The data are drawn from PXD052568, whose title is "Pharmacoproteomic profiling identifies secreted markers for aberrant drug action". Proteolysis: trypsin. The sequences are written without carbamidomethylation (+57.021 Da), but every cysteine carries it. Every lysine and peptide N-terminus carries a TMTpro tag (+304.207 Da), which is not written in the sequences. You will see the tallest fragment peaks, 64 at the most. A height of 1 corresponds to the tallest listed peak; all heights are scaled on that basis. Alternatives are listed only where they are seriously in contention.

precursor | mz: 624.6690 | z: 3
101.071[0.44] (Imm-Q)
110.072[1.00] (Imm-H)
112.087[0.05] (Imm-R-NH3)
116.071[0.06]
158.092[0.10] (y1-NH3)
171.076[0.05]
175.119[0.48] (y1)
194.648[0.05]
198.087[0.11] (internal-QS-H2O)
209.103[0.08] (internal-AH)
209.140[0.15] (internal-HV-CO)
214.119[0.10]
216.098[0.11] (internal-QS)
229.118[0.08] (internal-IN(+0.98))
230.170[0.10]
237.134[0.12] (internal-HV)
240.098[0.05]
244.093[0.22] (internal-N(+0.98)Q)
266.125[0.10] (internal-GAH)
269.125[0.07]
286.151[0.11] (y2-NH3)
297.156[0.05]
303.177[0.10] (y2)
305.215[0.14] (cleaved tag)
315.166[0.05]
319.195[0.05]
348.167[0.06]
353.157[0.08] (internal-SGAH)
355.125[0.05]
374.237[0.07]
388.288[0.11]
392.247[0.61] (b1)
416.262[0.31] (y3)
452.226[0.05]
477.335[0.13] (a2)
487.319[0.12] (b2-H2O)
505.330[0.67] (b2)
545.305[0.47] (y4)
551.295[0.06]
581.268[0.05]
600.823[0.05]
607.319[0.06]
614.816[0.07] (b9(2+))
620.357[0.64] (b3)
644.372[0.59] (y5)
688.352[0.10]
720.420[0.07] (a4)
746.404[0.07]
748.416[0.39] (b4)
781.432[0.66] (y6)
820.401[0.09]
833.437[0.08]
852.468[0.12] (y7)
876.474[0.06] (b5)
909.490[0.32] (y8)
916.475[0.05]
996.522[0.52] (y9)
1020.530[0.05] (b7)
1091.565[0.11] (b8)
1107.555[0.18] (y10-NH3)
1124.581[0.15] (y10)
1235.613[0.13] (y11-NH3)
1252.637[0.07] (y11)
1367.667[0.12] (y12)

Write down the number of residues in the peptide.
The peptide has 14 residues.

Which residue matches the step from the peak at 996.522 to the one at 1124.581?
The step is 128.059; glutamine (Q) has residue mass 128.059 and matches it.

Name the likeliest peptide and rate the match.
SIN(+0.98)QQSGAHVELQR
Assignment confidence: confident, 99%
Lower-ranked matches: nothing close

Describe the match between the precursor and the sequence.
Computed m/z 624.6680, giving +1.6 ppm error.

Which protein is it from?
Far upstream element-binding protein 3 (FUBP3, Q96I24), residues 379 to 392.

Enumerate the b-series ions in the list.
b1, b2, b3, b4, b5, b7, b8 and b9.

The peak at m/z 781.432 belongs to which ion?
Ion: y6. m/z: 781.432. Corresponds to the last 6 residues (HVELQR), charge 1+.